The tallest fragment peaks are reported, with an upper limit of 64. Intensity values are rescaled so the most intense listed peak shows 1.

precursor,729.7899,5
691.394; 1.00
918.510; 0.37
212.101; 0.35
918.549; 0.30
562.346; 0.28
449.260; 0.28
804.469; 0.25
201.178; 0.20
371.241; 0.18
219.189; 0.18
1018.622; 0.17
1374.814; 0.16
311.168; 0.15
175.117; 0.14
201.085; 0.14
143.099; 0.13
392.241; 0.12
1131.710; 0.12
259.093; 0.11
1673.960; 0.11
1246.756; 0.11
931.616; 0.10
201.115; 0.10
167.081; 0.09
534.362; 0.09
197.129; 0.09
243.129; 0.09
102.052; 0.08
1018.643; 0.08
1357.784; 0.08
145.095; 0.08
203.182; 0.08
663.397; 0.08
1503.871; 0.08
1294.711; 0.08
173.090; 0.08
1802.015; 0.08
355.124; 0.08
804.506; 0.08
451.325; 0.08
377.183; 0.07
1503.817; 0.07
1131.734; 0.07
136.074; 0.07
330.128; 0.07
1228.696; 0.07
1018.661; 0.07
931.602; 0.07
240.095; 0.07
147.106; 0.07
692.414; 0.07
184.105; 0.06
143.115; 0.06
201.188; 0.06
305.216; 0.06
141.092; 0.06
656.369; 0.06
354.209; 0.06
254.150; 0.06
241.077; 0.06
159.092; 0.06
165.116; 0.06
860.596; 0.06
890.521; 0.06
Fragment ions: y1 = 175.12, y3 = 371.24, y6 = 931.60, y7 = 1018.62, y8 = 1131.71, y9 = 1246.76, y10 = 1374.81, y11 = 1503.82, y13 = 1673.96, b1 = 392.24, b2 = 449.26, b3 = 562.35, b4 = 691.39, b5 = 804.47, b6 = 918.51, b9 = 1228.70, y3-NH3 = 354.21, y10-NH3 = 1357.78, a3 = 534.36, a4 = 663.40, a6 = 890.52, int. TA-CO = 145.10, int. TA = 173.09, int. PV = 197.13, int. EA = 201.09, int. NP = 212.10, int. EE = 259.09, int. PNV = 311.17, int. EAE = 330.13
Plausible peptides: {"[iTRAQ8plex]-SGLEINPNVTAIEAEEGLEQDLSAGK[iTRAQ8plex]PVR": "secure"}
Modifications: an iTRAQ 8-plex tag on the N-terminus and an iTRAQ 8-plex tag on K26
Theoretical neutral mass: 3643.9518 Da
Intensity explained: 62%
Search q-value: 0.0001
Protein's organism: Arachis hypogaea
Measured neutral mass: 3643.913 Da

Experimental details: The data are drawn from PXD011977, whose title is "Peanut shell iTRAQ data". Origin (species): Arachis hypogaea. Sample details: run type: fraction series; material: shell; extract: high-pH reversed-phase peptide fraction; itraq channels: mixed treatment conditions. Digestion protease: trypsin. MS instrument: TripleTOF 5600.